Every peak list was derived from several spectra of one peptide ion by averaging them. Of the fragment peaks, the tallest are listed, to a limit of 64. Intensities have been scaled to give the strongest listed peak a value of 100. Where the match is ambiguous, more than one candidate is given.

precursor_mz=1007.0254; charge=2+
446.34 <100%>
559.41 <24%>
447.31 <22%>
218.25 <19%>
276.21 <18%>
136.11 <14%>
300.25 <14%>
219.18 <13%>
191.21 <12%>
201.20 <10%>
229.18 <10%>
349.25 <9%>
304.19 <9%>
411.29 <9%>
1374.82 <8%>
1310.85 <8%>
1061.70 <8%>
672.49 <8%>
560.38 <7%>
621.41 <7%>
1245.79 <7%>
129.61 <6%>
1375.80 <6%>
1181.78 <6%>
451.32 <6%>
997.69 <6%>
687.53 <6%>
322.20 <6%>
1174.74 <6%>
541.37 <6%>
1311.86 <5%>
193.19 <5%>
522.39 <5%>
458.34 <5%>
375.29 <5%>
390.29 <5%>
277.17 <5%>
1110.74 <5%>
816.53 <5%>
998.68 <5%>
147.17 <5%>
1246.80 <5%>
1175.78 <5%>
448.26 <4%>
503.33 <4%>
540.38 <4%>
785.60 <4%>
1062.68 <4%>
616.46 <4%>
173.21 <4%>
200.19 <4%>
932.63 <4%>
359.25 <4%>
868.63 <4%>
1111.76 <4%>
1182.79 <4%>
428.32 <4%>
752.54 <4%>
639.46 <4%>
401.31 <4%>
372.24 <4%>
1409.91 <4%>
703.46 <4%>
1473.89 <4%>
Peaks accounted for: 147.17 -> y1, 218.25 -> y2, 349.25 -> y3, 446.34 -> y4, 559.41 -> y5, 672.49 -> y6, 785.60 -> y7, 932.63 -> y8, 1061.70 -> y9, 1174.74 -> y10, 1245.79 -> y11, 1374.82 -> y12, 1473.89 -> y13, 219.18 -> b2, 276.21 -> b3, 540.38 -> b5, 639.46 -> b6, 200.19 -> y2-18, 428.32 -> y4-18, 541.37 -> y5-18, 621.41 -> b6-18, 191.21 -> a2, 411.29 -> a4, 201.20 -> b2-18 or y2-17, 136.11 -> imm Y, 447.31 -> y4+i, 560.38 -> y5+i, 1062.68 -> y9+i, 1175.78 -> y10+i, 1246.80 -> y11+i, 1375.80 -> y12+i
Match: AFGYTVEALEM(ox)LLLPMAK
Confidence: confident
Modified residues: oxidation on M11
Calculated monoisotopic mass: 2012.0363 Da
Share of listed intensity explained: 67%
Bond coverage: 15 of 17

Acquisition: Material from Zea mays was analysed. Tandem mass spectra were obtained by HCD. Fragment tolerance: 0.5 m/z.